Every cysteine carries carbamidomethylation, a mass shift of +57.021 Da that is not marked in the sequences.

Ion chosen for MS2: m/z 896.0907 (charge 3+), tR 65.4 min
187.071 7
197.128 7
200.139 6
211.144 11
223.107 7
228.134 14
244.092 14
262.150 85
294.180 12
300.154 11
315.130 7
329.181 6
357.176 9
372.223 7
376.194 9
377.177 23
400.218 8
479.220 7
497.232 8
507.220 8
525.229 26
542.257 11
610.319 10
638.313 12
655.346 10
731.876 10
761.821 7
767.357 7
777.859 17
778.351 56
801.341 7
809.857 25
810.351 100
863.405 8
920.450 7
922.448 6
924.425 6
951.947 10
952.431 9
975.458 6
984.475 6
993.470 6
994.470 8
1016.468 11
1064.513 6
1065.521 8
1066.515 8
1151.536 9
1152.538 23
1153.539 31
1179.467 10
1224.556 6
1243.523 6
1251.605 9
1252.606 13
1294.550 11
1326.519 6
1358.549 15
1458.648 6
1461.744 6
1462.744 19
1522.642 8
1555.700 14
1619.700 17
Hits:
  LGEGANIEIGLPPVFHM(ox)GSCVDN(deam)SR (fairly high)
  LGEGANIEIGLPPVFH(ox)MGSCVDN(deam)SR (very low)
Positional isomers that this scan does not fully resolve.
Modified residues: oxidation on M17 and deamidation on N23
Monoisotopic mass: 2685.2527 Da
Error: -0.9 ppm
Cleavages seen: 11 of 24
Protein: Carbon monoxide dehydrogenase/acetyl-CoA synthase subunit beta (P27989)
Residues: 531-555
Species: Moorella thermoacetica
Neutral mass: 2685.250 Da
Peak identities under the best match: 262.150 y2 | 377.177 y3 | 1179.467 y10 | 1326.519 y11 | 1522.642 y13 | 761.821 y13^2 | 1619.700 y14 | 810.351 y14^2 | 951.947 y17^2 | 1016.468 y18^2 | 300.154 b3 | 357.176 b4 | 542.257 b6 | 655.346 b7 | 1458.648 y13-64 | 1555.700 y14-64 | 778.351 y14-64^2 | 801.341 y14-18^2 | 525.229 b6-17 | 638.313 b7-17 | 767.357 b8-17 | 329.181 a4 | 187.071 internal-GE | 197.128 internal-PV | 200.139 internal-NI-28 | 211.144 internal-LP | 228.134 internal-NI | 244.092 internal-GEG | 294.180 internal-PPV | 315.130 internal-GEGA

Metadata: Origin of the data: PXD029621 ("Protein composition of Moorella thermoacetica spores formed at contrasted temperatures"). Sample from Moorella thermoacetica ATCC 39073. Conditions of this sample: strain: ATCC 39073; material: spores; treatment: sporulation at 55 °C; medium: meat liver agar; extract: total spore protein extract. Cleaved with trypsin. Mass spectrometer Exactive Plus, fragmentation HCD.